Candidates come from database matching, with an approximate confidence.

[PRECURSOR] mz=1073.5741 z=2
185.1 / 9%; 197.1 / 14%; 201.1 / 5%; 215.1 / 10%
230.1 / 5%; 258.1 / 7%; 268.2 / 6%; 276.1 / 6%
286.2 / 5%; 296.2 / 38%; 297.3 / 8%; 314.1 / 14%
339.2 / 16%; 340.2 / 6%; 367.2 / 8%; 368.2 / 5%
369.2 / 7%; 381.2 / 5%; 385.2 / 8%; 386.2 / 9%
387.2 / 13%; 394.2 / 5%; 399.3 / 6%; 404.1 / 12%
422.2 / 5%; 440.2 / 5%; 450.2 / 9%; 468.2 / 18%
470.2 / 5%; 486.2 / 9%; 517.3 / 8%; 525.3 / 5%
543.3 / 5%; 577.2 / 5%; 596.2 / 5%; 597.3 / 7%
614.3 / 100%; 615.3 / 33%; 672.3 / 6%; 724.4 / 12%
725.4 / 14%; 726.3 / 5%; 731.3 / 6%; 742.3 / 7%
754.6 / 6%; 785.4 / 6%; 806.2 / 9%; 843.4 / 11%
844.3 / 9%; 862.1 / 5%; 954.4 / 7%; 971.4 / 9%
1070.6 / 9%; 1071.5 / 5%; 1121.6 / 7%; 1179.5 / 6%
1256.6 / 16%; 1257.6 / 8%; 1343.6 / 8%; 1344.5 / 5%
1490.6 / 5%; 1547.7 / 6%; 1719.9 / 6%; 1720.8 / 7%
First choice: ITVIATGFSGEVQTQPIQEK
ID confidence: secure, 99%
Molecular formula: C95H156N24O32
Mass error: +0.9 ppm
Share of listed intensity explained: 69%
Cleavages seen: 15 of 19
Source protein: Cell division protein FtsZ (ftsZ, Q10Y59)
Protein's organism: Trichodesmium erythraeum
Measured neutral mass: 2145.134 Da
Order taken from the database: I1-T2, A5-T6, G10-E11, E19-K20
Annotated peaks: 197.1: b2-H2O+ | 215.1: b2+ | 258.1: y2-H2O+ | 276.1: y2+ | 286.2: a3+ | 296.2: b3-H2O+ | 314.1: b3+ | 386.2: y3-H2O+ | 387.2: y3-NH3+ | 399.3: a4+ | 404.1: y3+ | 470.2: a5+ | 517.3: y4+ | 596.2: y5-H2O+ | 597.3: y5-NH3+ | 614.3: y5+ | 615.3: y5+ isotope | 672.3: y12++ | 724.4: y6-H2O+ | 725.4: y6-NH3+ | 726.3: y6-NH3+ isotope | 742.3: y6+ | 785.4: b8-H2O+ | 843.4: y7+ | 954.4: y8-NH3+ | 971.4: y8+ | 1070.6: y9+ | 1071.5: y9+ isotope | 1256.6: y11+ | 1257.6: y11+ isotope | 1343.6: y12+ | 1344.5: y12+ isotope | 1490.6: y13+ | 1547.7: y14+ | 1719.9: y16+ | 1720.8: y16+ isotope

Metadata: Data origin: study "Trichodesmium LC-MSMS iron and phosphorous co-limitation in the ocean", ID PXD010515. Organism(s): Trichodesmium erythraeum IMS101. The sample: strain: IMS101. Enzymatic digestion was performed using trypsin. Source instrument: Orbitrap Fusion. Low-resolution MS/MS; allow 0.5 m/z on fragment masses.